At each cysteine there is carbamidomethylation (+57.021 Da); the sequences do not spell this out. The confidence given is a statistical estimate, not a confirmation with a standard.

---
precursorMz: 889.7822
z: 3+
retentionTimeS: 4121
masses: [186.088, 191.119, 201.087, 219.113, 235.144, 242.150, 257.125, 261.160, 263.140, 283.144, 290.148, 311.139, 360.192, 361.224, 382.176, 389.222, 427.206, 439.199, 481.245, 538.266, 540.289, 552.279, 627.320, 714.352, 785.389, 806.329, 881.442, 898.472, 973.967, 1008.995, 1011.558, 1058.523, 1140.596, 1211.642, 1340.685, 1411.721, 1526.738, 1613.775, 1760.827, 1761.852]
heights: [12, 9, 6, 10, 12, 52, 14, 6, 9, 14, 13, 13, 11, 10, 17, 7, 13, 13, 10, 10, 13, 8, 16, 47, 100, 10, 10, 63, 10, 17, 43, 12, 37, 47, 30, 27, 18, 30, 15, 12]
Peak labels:
- internal GQ, 186.088
- internal AF-CO, 191.119
- internal AE, 201.087
- internal AF, 219.113
- internal YV-CO, 235.144
- b3, 242.150
- internal AGQ, 257.125
- internal YV, 263.140
- internal FY-CO, 283.144
- y2, 290.148
- internal FY, 311.139
- a4, 361.224
- internal AFY, 382.176
- b4, 389.222
- y3, 427.206
- internal AFYV, 481.245
- y4, 540.289
- b5, 552.279
- y5, 627.320
- y6, 714.352
- y7, 785.389
- y8-NH3, 881.442
- y8, 898.472
- y19++, 1008.995
- y9, 1011.558
- y20++, 1058.523
- y10, 1140.596
- y11, 1211.642
- y12, 1340.685
- y13, 1411.721
- y14, 1526.738
- y15, 1613.775
- y16, 1760.827
ID: GIAFYVAGQFSDAEAELIASSLHDR, very high
Mods: none
Calculated monoisotopic mass: 2666.2976 Da
Bonds covered: 19 of 24
Residues the ladder does not order: G1-A3, A7-Q9, D24-R25

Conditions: The sample was digested using trypsin. Recorded on Q Exactive.